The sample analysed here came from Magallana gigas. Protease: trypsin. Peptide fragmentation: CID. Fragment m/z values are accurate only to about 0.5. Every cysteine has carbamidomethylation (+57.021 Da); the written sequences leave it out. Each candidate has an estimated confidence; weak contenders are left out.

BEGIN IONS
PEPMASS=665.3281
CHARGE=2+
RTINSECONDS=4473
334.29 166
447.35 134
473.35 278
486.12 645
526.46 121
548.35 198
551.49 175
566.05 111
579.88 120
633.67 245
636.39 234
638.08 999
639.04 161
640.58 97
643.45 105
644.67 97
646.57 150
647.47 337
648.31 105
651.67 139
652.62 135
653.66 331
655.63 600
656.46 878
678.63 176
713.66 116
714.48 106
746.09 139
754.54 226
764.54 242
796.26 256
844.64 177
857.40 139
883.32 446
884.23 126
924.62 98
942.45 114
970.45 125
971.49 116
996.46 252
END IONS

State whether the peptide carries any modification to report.
None to report.

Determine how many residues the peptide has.
Residue count: 11.

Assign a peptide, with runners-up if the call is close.
SFVLSCYPQTK
Estimated probability: 99%

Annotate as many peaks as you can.
334.29 = b3 | 447.35 = b4 | 473.35 = y4 | 548.35 = y9++ | 636.39 = y5 | 656.46 = p-H2O++ | 796.26 = y6 | 857.40 = b7 | 883.32 = y7 | 884.23 = y7 isotope | 996.46 = y8

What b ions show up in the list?
b3, b4 and b7.

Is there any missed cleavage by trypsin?
Zero missed sites.

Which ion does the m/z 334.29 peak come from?
The peak at m/z 334.29 is the ion b3, which here means the first 3 residues (SFV), charge 1+.

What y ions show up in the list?
y4, y5, y6, y7, y8 and y9.